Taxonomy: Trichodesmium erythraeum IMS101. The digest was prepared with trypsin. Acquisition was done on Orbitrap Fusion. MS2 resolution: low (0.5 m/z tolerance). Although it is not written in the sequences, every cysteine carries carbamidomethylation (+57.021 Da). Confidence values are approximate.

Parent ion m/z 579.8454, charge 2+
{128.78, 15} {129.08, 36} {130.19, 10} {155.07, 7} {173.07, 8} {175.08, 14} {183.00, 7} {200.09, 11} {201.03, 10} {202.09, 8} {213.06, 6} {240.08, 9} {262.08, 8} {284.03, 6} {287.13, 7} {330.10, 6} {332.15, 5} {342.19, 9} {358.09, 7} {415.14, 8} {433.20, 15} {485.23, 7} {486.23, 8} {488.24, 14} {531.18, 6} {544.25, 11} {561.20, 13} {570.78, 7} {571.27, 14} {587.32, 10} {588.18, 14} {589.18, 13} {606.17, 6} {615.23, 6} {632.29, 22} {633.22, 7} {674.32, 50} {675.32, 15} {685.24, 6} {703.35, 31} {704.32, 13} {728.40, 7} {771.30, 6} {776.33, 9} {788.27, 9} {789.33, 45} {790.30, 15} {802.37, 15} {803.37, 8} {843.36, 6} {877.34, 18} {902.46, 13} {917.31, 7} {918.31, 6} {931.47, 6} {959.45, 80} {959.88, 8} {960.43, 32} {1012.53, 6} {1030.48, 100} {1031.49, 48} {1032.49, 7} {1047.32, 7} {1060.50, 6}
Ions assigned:
175.08 y1
183.00 b2-NH3
200.09 b2
240.08 b3-NH3
262.08 y2
342.19 a4
358.09 y3-NH3
485.23 b5
488.24 y4
544.25 a6
570.78 precursor-H2O²⁺
587.32 y5
674.32 y6
675.32 y6 M+1
771.30 y7-H2O
789.33 y7
790.30 y7 M+1
902.46 y8
959.45 y9
1012.53 y10-H2O
1030.48 y10
1031.49 y10 M+1
Putative peptide: KAGLDSVILSR
Confidence in the match: 0.99
Other possibilities: nothing close
Mods: none | Elemental formula: C50H91N15O16 | Monoisotopic mass: 1157.6768 Da | Explained intensity: 52% | Bond coverage: 9 of 10 | Taxon: Trichodesmium erythraeum | Observed mass: 1157.676 Da | Order not shown by the fragments: none